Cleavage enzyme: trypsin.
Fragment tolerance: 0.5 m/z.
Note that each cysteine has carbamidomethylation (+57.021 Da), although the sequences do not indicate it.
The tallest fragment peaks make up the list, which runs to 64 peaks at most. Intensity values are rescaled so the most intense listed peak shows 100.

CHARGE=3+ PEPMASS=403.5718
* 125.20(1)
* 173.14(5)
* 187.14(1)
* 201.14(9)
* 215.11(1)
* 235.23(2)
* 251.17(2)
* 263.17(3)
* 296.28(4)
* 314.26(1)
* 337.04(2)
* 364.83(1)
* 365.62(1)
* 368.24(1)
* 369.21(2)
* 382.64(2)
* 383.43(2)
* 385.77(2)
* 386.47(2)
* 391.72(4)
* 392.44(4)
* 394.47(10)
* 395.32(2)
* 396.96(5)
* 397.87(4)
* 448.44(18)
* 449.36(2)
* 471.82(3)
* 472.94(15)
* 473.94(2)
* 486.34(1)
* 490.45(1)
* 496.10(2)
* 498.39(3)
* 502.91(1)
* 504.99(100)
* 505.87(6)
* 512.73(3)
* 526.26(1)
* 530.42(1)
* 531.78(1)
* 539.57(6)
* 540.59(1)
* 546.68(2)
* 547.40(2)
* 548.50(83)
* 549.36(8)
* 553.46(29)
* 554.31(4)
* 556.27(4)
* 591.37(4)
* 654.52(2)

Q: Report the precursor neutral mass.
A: That works out to 1207.694 Da: (m/z − 1.00728) × 3.

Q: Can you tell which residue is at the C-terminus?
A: K (lysine).

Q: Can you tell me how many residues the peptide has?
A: 10 residues.

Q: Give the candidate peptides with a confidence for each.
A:
* LSLLQQEHLK: high

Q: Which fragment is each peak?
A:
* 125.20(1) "unassigned"
* 173.14(5) "a2"
* 187.14(1) "unassigned"
* 201.14(9) "b2"
* 215.11(1) "unassigned"
* 235.23(2) "unassigned"
* 251.17(2) "unassigned"
* 263.17(3) "unassigned"
* 296.28(4) "b3-H2O"
* 314.26(1) "unassigned"
* 337.04(2) "unassigned"
* 364.83(1) "unassigned"
* 365.62(1) "unassigned"
* 368.24(1) "unassigned"
* 369.21(2) "unassigned"
* 382.64(2) "unassigned"
* 383.43(2) "unassigned"
* 385.77(2) "unassigned"
* 386.47(2) "unassigned"
* 391.72(4) "y6^2+"
* 392.44(4) "unassigned"
* 394.47(10) "unassigned"
* 395.32(2) "unassigned"
* 396.96(5) "unassigned"
* 397.87(4) "unassigned"
* 448.44(18) "y7^2+"
* 449.36(2) "unassigned"
* 471.82(3) "unassigned"
* 472.94(15) "unassigned"
* 473.94(2) "unassigned"
* 486.34(1) "unassigned"
* 490.45(1) "unassigned"
* 496.10(2) "unassigned"
* 498.39(3) "unassigned"
* 502.91(1) "unassigned"
* 504.99(100) "y8^2+"
* 505.87(6) "unassigned"
* 512.73(3) "unassigned"
* 526.26(1) "unassigned"
* 530.42(1) "unassigned"
* 531.78(1) "unassigned"
* 539.57(6) "unassigned"
* 540.59(1) "unassigned"
* 546.68(2) "unassigned"
* 547.40(2) "unassigned"
* 548.50(83) "y9^2+"
* 549.36(8) "unassigned"
* 553.46(29) "unassigned"
* 554.31(4) "unassigned"
* 556.27(4) "unassigned"
* 591.37(4) "unassigned"
* 654.52(2) "unassigned"

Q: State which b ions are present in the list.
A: b2.

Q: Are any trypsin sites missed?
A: None were missed.